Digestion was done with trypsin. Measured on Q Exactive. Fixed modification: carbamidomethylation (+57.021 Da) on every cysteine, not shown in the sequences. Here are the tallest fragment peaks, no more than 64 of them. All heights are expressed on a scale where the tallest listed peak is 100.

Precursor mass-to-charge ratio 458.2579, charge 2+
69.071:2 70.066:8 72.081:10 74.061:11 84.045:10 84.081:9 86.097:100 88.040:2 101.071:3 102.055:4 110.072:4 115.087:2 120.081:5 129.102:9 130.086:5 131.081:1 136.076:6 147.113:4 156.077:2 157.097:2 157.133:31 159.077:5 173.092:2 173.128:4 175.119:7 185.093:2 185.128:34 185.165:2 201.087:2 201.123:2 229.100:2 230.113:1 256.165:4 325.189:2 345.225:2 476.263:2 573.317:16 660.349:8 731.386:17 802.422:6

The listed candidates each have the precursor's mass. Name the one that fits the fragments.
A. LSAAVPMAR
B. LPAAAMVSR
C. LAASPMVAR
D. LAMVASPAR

Pick C, LAASPMVAR. Counting the matched b and y ions gives 4 for A, 2 for B, 9 for C and 5 for D.

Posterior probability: 0.99
Matched peaks: 175.119 (y1 +R), 345.225 (y3 +VA), 476.263 (y4 +M), 573.317 (y5 +P), 660.349 (y6 +S), 731.386 (y7 +A), 802.422 (y8 +A), 185.128 (b2 +LA), 256.165 (b3 +A), 325.189 (b4-H2O), 157.133 (a2), 131.081 (internal-AS-CO), 157.097 (internal-SP-CO), 159.077 (internal-AS), 185.093 (internal-SP), 229.100 (internal-PM), 230.113 (internal-AAS), 70.066 (imm P), 72.081 (imm V), 86.097 (imm L/I)